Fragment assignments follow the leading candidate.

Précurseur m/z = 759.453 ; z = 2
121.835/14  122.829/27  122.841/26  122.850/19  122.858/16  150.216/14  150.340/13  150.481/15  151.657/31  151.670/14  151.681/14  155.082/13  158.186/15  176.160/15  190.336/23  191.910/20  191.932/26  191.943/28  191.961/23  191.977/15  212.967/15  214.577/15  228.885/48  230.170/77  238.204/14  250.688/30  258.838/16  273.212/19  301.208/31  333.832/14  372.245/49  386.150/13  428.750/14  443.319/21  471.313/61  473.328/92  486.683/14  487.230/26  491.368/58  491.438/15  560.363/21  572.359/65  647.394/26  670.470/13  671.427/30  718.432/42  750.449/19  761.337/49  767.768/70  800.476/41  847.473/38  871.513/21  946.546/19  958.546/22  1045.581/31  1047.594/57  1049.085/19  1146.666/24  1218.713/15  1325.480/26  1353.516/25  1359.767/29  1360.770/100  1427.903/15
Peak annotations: {"y2": 473.328, "y3": 560.363, "y4": 647.394, "y5": 718.432, "y6": 847.473, "y7": 946.546, "y8": 1047.594, "y9": 1146.666, "b1": 301.208, "b2": 372.245, "b3": 471.313, "b4": 572.359, "b5": 671.427, "b6": 800.476, "b7": 871.513, "b8": 958.546, "b9": 1045.581, "a1": 273.212, "a3": 443.319, "precursor-18(2+)": 750.449, "whole tag": 230.170}
Putative IDs:
1. (tmt)-AAVTVEASSPK(tmt) (0.99)
Formula: C61[13C]8H118N14[15N]2O21
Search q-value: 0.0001
Measured neutral mass: 1516.891 Da
Order taken from the database: P10-K11

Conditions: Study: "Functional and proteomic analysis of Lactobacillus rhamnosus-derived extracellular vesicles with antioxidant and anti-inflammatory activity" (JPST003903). The analysed material came from Lacticaseibacillus rhamnosus. Recorded for this sample: strain: BS-Pro-8 (KCTC 15876BP); material: bacterial vesicles (extracellular vesicles and cell-derived vesicles, pooled); method: TMT 6-plex, nano-LC C18, Orbitrap Exploris 480; tmt channels: extracellular vesicles and cell-derived vesicles. Protein digestion was performed with trypsin. Ions fragmented via HCD.